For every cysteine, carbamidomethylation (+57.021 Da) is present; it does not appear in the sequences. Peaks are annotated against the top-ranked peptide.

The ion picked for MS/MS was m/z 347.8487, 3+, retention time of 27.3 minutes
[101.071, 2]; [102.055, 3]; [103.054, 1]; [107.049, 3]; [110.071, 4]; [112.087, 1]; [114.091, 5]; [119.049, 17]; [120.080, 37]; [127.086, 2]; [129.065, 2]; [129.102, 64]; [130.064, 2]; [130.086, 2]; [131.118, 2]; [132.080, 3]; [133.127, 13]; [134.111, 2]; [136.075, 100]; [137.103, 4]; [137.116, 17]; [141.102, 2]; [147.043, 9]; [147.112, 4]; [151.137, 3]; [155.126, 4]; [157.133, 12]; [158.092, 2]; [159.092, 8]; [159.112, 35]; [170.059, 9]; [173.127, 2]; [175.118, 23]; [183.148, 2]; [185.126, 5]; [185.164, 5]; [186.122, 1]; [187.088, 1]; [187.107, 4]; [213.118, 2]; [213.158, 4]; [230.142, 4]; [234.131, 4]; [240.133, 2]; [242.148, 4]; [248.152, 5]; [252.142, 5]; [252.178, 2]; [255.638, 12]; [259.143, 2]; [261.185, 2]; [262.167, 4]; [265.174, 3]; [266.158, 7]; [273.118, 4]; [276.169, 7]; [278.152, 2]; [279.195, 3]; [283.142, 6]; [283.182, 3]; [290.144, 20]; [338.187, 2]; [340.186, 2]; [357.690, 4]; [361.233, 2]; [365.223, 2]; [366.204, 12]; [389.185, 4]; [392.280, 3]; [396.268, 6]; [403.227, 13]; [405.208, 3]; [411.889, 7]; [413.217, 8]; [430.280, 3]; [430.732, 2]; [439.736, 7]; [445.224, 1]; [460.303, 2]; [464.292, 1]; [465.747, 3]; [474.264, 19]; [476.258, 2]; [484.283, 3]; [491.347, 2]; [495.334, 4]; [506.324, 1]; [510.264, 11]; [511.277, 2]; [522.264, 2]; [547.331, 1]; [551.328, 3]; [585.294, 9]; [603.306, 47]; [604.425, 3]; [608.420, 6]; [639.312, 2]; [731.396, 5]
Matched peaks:
- Y immonium, 136.075
- y5, 603.306
- F immonium, 120.080
- y1, 175.118
- y2, 290.144
- y4, 474.264
- y3, 403.227
- internal AL-CO, 157.133
- y6 2+, 366.204
- y5-H2O, 585.294
- y7 2+, 439.736
- internal FK, 276.169
- a2, 283.142
- internal AL, 185.126
- y6, 731.396
- y2-NH3, 273.118
- y6-NH3 2+, 357.690
- internal FKE, 405.208
- E immonium, 102.055
- y7-H2O 2+, 430.732
- y1-NH3, 158.092
- b5, 639.312
- R-NH3 immonium, 112.087
Top hit: YFKEALDR
Probability: 99%
Mods: none | Monoisotopic mass: 1040.5291 Da | Share of listed intensity explained: 47% | Backbone bonds with an ion: 7 of 7 | Protein: Nardilysin (NRDC, O43847) | Protein positions: 282-289 | Precursor neutral mass: 1040.524 Da | Order taken from the database: none

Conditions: The material is from Homo sapiens. Recorded for this sample: extract: whole proteome; method: triplex SILAC (light/medium/heavy), basic reversed-phase fractionation, Q Exactive; silac mix: light lenalidomide 1 uM, medium lenalidomide 10 uM, heavy DMSO; fraction: 23. Enzyme: trypsin. Acquired with HCD fragmentation.